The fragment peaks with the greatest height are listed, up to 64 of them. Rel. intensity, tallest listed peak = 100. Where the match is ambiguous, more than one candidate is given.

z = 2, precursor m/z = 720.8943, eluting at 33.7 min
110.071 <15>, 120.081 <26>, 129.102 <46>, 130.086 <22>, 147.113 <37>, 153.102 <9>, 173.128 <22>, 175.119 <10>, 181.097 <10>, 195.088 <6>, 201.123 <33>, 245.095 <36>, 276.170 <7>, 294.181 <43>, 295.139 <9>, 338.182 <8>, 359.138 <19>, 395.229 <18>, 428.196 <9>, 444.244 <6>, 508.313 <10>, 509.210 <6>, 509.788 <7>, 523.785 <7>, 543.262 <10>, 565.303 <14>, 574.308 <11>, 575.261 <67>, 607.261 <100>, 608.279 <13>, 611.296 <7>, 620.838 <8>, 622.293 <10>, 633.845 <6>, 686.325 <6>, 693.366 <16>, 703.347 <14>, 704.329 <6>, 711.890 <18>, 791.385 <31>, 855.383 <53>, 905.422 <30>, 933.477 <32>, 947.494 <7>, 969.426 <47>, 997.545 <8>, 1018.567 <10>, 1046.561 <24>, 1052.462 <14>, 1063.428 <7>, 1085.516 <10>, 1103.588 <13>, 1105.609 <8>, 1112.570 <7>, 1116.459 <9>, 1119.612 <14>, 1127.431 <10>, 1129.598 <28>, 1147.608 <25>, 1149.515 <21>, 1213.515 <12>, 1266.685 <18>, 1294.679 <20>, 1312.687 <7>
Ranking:
1. SLKDRGFELTFK	firm, 99%
PTMs: none; Molecular formula: C66H105N17O19; Precursor mass error: -2.2 ppm; Matched intensity: 43%; Cleavages seen: 7 of 11; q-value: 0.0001; From protein: Dolichyl-diphosphooligosaccharide--protein glycosyltransferase 48 kDa subunit (DDOST, P39656); Position in protein: 66-77; Species: Homo sapiens; Observed mass: 1439.774 Da
Labelled peaks: [(120.08, "immonium F"), (129.10, "y1-H2O"), (130.09, "y1-NH3"), (147.11, "y1"), (173.13, "a2"), (201.12, "b2"), (276.17, "y2-H2O"), (294.18, "y2"), (395.23, "y3"), (444.24, "b4"), (508.31, "y4"), (523.79, "b9++"), (565.30, "b10-H2O++"), (574.31, "b10++"), (620.84, "y10++"), (711.89, "precursor-H2O++"), (933.48, "b8"), (997.55, "y8"), (1018.57, "a9"), (1046.56, "b9"), (1112.57, "y9"), (1119.61, "a10"), (1129.60, "b10-H2O"), (1147.61, "b10"), (1266.69, "a11"), (1294.68, "b11")]
Probable second peptide in the scan: DIPM[Oxidation]NPM[Oxidation]C[Carbamidomethyl]IYR, charge 2, m/z 721.32; its peaks: y1 175.12, y2 338.18, y4 611.30, y6 855.38, y7 969.43, y8 1116.46, y9 1213.52

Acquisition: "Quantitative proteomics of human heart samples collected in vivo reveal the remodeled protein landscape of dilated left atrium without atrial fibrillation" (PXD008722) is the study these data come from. Sample from Homo sapiens. Sample details: material: right atrium biopsy; clinical group: mitral valve regurgitation; fraction: 2. Proteolysis: trypsin. MS instrument: Q Exactive | fragmentation: HCD.